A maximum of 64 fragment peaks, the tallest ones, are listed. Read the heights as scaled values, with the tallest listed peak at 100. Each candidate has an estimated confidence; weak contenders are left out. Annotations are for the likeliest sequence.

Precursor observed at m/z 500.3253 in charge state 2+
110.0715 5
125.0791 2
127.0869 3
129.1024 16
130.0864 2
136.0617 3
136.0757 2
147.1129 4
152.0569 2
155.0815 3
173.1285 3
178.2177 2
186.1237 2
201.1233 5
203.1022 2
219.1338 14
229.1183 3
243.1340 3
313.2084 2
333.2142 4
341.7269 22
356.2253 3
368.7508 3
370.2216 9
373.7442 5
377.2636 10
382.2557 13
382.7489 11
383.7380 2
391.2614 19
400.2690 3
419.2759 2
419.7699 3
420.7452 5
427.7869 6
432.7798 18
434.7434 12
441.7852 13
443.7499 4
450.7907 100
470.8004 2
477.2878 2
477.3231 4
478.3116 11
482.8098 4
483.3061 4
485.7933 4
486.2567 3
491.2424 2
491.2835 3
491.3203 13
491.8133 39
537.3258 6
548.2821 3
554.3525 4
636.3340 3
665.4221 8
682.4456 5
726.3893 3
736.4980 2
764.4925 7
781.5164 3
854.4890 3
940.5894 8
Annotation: 201.1233 (y2-H2O); 219.1338 (y2); 313.2084 (b2); 333.2142 (b6-NH3^2); 341.7269 (b6^2); 382.2557 (b7-H2O^2); 382.7489 (b7-NH3^2); 391.2614 (b7^2); 432.7798 (b8-H2O^2); 441.7852 (b8^2); 491.3203 (parent-H2O^2); 491.8133 (parent-NH3^2); 537.3258 (b5-NH3); 554.3525 (b5); 665.4221 (b6-NH3); 682.4456 (b6); 764.4925 (b7-NH3); 781.5164 (b7)
Best candidate: RRAGIKVTV
Certainty: secure, 99%
Other possibilities: none
Modified residues: none | Calculated monoisotopic mass: 998.6349 Da | Bond coverage: 5 of 8 | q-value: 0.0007 | Protein match: Parkinson disease protein 7 (PARK7, Q99497) | Position in protein: 27-35

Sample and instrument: The sample was obtained from Homo sapiens. HLA-I immunoprecipitation from isolated hepatocytes; peptides eluted with 0.15% TFA, 10 kDa filtered, C18/HLB desalted; nanoLC (50 cm C18, 2 h gradient) on Orbitrap Fusion Lumos, positive mode, DDA with HCD fragmentation. The sample: extract: HLA-I bound peptides (immunoprecipitation). The peptides were not produced by a protease digestion step. Recorded with HCD fragmentation (instrument: Orbitrap Fusion Lumos).